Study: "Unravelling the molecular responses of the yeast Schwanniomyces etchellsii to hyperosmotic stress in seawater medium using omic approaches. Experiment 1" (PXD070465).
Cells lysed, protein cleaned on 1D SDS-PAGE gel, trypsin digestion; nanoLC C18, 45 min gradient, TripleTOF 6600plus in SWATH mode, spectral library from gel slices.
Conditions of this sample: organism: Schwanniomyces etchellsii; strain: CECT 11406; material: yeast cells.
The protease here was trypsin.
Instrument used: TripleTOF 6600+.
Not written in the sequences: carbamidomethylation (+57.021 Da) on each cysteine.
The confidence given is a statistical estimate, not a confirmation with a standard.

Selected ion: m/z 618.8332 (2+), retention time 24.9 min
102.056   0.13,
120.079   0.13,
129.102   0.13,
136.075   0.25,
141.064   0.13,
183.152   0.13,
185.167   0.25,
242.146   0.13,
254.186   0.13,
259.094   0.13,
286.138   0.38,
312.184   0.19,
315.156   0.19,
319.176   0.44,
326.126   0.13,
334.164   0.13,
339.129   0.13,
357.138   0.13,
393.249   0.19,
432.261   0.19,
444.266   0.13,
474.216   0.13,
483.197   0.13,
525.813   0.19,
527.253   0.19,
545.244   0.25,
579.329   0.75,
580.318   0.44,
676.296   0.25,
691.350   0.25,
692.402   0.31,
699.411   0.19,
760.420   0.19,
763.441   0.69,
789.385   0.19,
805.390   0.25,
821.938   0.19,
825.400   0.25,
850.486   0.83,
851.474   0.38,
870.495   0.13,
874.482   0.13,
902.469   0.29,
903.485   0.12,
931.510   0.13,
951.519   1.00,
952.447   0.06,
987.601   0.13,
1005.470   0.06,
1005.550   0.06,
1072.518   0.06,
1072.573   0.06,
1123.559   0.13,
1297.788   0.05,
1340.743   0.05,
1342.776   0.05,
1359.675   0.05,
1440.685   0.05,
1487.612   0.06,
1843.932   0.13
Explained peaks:
319.176: y3
432.261: y4
579.329: y5
692.402: y6
763.441: y7
850.486: y8
951.519: y9
286.138: b3
474.216: b5
527.253: b6-H2O
120.079: Imm-F
Best hit: ADVTSALFLSGR - 99%
Modified residues: none | Matched intensity: 40% | Cleavages seen: 7 of 11 | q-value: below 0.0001 | Order taken from the database: A1-V3, S10-R12